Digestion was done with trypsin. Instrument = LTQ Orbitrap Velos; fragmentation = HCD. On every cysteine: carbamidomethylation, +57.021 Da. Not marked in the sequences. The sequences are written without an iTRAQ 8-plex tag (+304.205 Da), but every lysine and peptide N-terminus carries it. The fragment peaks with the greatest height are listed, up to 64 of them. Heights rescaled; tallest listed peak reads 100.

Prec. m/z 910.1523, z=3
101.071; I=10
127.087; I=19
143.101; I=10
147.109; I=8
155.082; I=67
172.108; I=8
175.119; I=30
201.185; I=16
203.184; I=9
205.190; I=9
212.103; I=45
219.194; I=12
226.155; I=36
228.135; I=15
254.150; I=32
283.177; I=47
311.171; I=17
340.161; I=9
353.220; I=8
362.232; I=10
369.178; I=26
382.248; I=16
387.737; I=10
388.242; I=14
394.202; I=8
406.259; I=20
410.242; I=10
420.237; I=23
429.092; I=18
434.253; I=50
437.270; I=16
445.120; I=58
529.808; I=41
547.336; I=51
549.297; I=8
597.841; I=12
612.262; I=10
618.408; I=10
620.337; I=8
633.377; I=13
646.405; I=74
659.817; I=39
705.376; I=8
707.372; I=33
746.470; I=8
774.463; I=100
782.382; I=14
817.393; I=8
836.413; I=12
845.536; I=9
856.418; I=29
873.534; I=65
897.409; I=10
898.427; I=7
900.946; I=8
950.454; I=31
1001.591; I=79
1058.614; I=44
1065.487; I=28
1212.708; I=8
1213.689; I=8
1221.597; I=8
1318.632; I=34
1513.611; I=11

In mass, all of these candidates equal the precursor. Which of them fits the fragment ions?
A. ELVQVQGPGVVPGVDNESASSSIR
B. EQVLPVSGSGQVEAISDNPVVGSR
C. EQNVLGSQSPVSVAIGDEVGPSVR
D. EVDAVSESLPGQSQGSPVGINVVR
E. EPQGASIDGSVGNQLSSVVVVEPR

A. The b and y ion matches total 18 for A, 4 for B, 2 for C, 3 for D and 3 for E.

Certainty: 99%
Annotated peaks:
175.119,y1 +R
549.297,y5
620.337,y6 +A
707.372,y7 +S
836.413,y8 +E
950.454,y9 +N
1065.487,y10 +D
1221.597,y12 +GV
1318.632,y13 +P
659.817,y13++
434.253,b1 +E
547.336,b2 +L
646.405,b3 +V
774.463,b4 +Q
873.534,b5 +V
1001.591,b6 +Q
1058.614,b7 +G
1212.708,b9 +PG
406.259,a1
618.408,a3
746.470,a4
845.536,a5
127.087,internal GP-CO
155.082,internal GP
212.103,internal GPG
228.135,internal VQ
254.150,internal PGV
311.171,internal GPGV
340.161,internal QGPG
353.220,internal PGVV
369.178,internal PGVD
612.262,internal PGVDNE
101.071,imm(Q)